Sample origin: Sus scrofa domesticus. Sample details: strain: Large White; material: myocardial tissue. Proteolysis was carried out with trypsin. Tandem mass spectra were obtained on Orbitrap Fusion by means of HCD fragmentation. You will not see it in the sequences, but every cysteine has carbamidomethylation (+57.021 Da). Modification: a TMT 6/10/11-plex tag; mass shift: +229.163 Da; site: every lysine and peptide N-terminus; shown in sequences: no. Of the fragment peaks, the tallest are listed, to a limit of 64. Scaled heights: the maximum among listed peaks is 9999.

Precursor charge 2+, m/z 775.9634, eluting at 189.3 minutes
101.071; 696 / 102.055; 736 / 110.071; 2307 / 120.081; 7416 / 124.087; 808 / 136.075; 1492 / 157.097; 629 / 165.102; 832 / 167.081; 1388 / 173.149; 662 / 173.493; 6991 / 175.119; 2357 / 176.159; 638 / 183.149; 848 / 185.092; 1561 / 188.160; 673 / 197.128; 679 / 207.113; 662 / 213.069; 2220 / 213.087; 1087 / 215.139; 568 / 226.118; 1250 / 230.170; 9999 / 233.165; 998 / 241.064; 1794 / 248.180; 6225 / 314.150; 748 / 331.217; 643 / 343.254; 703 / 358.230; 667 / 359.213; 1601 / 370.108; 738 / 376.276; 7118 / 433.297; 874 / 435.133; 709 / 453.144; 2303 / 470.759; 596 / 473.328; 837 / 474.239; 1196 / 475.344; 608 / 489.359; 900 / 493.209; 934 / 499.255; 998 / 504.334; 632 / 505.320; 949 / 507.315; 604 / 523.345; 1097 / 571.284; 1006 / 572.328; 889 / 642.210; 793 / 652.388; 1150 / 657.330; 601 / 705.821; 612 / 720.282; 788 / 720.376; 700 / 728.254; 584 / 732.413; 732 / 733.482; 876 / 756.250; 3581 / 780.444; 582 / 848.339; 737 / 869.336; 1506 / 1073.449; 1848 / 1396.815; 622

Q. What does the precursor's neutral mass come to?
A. With 1.00728 as the proton mass, (m/z − 1.00728) × 2 = 1549.912 Da.

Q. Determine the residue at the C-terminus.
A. That is lysine (K).

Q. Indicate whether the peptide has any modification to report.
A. No reportable modification.

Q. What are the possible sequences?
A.
  EDFVLAITGK (99%)

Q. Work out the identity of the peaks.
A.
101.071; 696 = ? / 102.055; 736 = immonium E / 110.071; 2307 = ? / 120.081; 7416 = immonium F / 124.087; 808 = ? / 136.075; 1492 = ? / 157.097; 629 = ? / 165.102; 832 = ? / 167.081; 1388 = ? / 173.149; 662 = ? / 173.493; 6991 = ? / 175.119; 2357 = ? / 176.159; 638 = ? / 183.149; 848 = ? / 185.092; 1561 = ? / 188.160; 673 = ? / 197.128; 679 = ? / 207.113; 662 = ? / 213.069; 2220 = ? / 213.087; 1087 = ? / 215.139; 568 = ? / 226.118; 1250 = ? / 230.170; 9999 = cleaved tag / 233.165; 998 = ? / 241.064; 1794 = ? / 248.180; 6225 = ? / 314.150; 748 = ? / 331.217; 643 = a1 / 343.254; 703 = ? / 358.230; 667 = ? / 359.213; 1601 = b1 / 370.108; 738 = ? / 376.276; 7118 = y1 / 433.297; 874 = y2 / 435.133; 709 = ? / 453.144; 2303 = ? / 470.759; 596 = ? / 473.328; 837 = ? / 474.239; 1196 = b2 / 475.344; 608 = ? / 489.359; 900 = ? / 493.209; 934 = ? / 499.255; 998 = ? / 504.334; 632 = ? / 505.320; 949 = ? / 507.315; 604 = ? / 523.345; 1097 = ? / 571.284; 1006 = ? / 572.328; 889 = ? / 642.210; 793 = ? / 652.388; 1150 = ? / 657.330; 601 = ? / 705.821; 612 = ? / 720.282; 788 = ? / 720.376; 700 = b4 / 728.254; 584 = ? / 732.413; 732 = ? / 733.482; 876 = ? / 756.250; 3581 = ? / 780.444; 582 = ? / 848.339; 737 = ? / 869.336; 1506 = ? / 1073.449; 1848 = ? / 1396.815; 622 = ?